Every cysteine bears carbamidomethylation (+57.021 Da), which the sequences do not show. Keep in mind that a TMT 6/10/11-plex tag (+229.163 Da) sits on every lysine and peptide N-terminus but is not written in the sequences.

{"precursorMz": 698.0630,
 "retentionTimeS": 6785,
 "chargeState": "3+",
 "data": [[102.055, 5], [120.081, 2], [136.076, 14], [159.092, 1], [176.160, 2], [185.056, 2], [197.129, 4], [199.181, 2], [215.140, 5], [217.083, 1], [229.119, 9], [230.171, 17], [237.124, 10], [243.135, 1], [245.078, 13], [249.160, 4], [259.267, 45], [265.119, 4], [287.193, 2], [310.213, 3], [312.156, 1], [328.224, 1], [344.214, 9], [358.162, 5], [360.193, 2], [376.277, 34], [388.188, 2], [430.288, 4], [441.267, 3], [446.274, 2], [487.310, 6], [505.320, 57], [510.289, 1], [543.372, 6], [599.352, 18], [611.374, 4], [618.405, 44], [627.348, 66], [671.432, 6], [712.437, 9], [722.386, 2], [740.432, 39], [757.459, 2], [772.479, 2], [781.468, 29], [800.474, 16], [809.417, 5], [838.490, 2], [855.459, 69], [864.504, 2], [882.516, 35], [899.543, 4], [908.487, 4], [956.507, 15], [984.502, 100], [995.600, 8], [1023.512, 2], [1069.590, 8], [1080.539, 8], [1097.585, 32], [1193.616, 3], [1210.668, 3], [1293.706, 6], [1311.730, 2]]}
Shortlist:
1. GGPWLDELITYIEK (prob. 99%)
Modifications: only the fixed ones
Formula: C93[13C]8H156N18[15N]2O27
Monoisotopic mass: 2091.1658 Da
Intensity explained: 84%
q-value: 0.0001
Source protein: Cystathionine beta-lyase PatB (patB, Q08432)
Position in protein: 284-297
Measured neutral mass: 2091.167 Da
Peak assignments:
102.055: imm. E
136.076: imm. Y
159.092: imm. W
197.129: int. IT-H2O
215.140: int. IT
217.083: int. DE-CO
229.119: int. LD
230.171: cleaved tag
237.124: int. TY-CO
243.135: int. EL
245.078: int. DE
265.119: int. TY
287.193: b1+
310.213: int. LIT-H2O
328.224: int. LIT
344.214: b2+
358.162: int. LDE
376.277: y1+
441.267: b3+
487.310: y2-H2O+
505.320: y2+
599.352: a4+
618.405: y3+
627.348: b4+
712.437: a5+
740.432: b5+
781.468: y4+
855.459: b6+
864.504: y5-H2O+
882.516: y5+
956.507: a7+
984.502: b7+
995.600: y6+
1069.590: a8+
1097.585: b8+
1210.668: b9+
1293.706: b10-H2O+
1311.730: b10+

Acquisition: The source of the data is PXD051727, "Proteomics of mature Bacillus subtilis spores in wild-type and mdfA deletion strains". Species: Bacillus subtilis PY79. Recorded for this sample: strain: PY79; material: mature spores; extract: high pH reversed-phase peptide fraction; fraction: 5. Proteins were proteolysed with trypsin. The peptides were measured on Orbitrap Fusion.